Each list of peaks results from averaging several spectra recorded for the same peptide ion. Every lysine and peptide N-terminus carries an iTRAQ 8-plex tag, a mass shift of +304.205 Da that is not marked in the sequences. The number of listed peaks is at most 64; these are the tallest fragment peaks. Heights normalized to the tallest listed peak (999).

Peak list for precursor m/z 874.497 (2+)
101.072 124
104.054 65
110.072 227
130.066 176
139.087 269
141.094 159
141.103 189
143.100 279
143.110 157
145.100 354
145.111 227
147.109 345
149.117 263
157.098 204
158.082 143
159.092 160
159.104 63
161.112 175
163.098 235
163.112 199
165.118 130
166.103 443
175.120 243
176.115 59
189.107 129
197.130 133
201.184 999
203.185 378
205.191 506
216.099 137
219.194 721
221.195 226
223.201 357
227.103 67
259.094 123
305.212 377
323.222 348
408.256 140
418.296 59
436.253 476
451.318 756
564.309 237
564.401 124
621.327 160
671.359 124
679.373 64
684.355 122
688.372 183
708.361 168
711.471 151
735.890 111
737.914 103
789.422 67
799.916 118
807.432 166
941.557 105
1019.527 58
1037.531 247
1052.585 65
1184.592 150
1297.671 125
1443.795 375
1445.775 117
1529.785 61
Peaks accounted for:
| m/z | ion |
|---|---|
| 451.318 | y1+ |
| 564.401 | y2+ |
| 711.471 | y3+ |
| 941.557 | y5+ |
| 436.253 | b1+ |
| 564.309 | b2+ |
| 621.327 | b3+ |
| 708.361 | b4+ |
| 807.432 | b5+ |
| 1037.531 | b7+ |
| 1184.592 | b8+ |
| 1297.671 | b9+ |
| 789.422 | b5-H2O+ |
| 408.256 | a1+ |
| 101.072 | imm(Q) |
| 104.054 | imm(M) |
| 305.212 | tag ion |
Candidate sequences:
* MQGSVTEFLK | firm
Modified residues: only the fixed ones
Chemical formula: C64[13C]14H130N18[15N]2O22S
Explained intensity: 26%
Source protein: DNA-directed RNA polymerase subunit alpha (rpoA, P0A7Z4)
Organism: Escherichia coli
Residues the ladder does not order: T6-E7

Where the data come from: This sample is of Escherichia coli origin. Which fragmentation method? HCD.